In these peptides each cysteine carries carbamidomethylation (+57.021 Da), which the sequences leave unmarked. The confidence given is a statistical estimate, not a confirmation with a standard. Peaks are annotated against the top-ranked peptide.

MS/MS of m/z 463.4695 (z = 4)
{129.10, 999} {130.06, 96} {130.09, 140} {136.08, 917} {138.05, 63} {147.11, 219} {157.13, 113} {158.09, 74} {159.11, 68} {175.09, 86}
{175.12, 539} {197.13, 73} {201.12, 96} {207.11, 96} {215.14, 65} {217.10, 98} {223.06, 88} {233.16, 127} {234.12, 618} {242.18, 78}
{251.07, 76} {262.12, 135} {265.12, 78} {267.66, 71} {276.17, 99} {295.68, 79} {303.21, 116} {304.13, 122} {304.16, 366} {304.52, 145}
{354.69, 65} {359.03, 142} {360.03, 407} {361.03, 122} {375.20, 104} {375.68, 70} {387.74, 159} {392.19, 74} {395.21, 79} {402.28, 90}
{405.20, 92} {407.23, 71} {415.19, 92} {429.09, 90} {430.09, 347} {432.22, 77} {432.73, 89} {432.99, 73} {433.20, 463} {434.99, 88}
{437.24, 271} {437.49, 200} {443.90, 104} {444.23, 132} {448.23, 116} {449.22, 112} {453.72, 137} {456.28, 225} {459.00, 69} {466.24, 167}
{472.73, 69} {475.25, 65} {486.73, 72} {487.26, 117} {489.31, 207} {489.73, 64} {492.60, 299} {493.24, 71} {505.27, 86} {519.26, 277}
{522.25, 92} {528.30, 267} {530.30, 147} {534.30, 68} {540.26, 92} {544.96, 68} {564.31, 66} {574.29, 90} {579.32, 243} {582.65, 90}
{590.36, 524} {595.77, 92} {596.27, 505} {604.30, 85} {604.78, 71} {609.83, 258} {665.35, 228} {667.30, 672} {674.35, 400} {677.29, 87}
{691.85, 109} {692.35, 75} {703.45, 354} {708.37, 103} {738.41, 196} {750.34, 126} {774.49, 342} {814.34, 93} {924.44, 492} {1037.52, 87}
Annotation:
mz,ion
175.12,y1
304.16,y2
433.20,y3
596.27,y4
667.30,y5
814.34,y6
466.24,b4
579.32,b5
708.37,b6
354.69,b6(2+)
924.44,b8
1037.52,b9
519.26,b9(2+)
158.09,y1-17
415.19,y3-18
750.34,y6-64
448.23,b4-18
449.22,b4-17
453.72,b8-18(2+)
136.08,imm Y
Candidate: KHEAIETDIM[Oxidation]AYEER
How sure: high
Other candidates: nothing close
Modifications: oxidation on M10 | Elemental formula: C78H123N21O29S | Share of listed intensity explained: 32% | Backbone bonds with an ion: 10 of 14 | Precursor neutral mass: 1849.849 Da | Stretches of unproven order: K1-A4, T7-D8
Likely also present: NFLKEYGSHAITSVKR (4+, m/z 463.25): b2 262.12, y2 303.21, b3 375.20, y3 402.28, y4 489.31, y5 590.36, y6 703.45, y7 774.49

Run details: Origin (species): Pocillopora acuta. Sample conditions: material: whole larvae (pool of 10); time: planula larva. The digestion used trypsin. Fragmentation by HCD; spectra measured on Q Exactive HF.